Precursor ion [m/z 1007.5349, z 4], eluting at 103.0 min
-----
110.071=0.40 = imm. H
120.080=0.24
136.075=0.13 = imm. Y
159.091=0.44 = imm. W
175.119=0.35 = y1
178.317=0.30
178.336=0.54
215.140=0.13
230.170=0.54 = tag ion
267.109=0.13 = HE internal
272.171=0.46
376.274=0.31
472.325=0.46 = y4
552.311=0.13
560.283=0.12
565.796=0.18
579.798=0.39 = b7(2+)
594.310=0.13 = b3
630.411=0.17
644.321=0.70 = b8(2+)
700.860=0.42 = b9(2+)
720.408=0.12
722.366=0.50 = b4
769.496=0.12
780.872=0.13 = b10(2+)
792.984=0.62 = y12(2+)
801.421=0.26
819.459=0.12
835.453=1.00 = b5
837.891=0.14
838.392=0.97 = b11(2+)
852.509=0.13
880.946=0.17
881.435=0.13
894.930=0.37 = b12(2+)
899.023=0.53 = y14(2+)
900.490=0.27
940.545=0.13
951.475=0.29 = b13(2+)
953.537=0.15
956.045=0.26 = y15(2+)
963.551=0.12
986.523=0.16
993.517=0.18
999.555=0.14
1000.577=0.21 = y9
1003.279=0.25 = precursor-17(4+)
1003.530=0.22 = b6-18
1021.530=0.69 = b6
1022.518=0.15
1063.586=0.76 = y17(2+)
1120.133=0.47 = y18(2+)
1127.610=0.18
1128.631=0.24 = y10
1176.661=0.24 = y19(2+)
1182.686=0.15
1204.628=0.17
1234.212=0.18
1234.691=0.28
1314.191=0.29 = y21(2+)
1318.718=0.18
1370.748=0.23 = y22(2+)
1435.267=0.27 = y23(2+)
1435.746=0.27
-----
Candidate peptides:
1. [TMT6plex]-SNYQLWHELC[Carbamidomethyl]DLISQNPDK[TMT6plex]VQSLNVDAIIR (prob. 99%)
Mods: a TMT 6/10/11-plex tag on the N-terminus, carbamidomethylation on C10 and a TMT 6/10/11-plex tag on K19; Precursor mass error: +1.6 ppm; Bonds covered: 18 of 29; Species: Homo sapiens; Stretches of unproven order: S1-Y3, S14-Q15, P17-D18, K19-V20, S22-D26, A27-I29

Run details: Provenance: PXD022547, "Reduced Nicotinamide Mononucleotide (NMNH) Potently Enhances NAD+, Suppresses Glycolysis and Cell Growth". The material is from Homo sapiens. The sample: material: cultured cells. Protein digestion was performed with trypsin. Mass spectrometer Orbitrap Fusion Lumos, fragmentation HCD.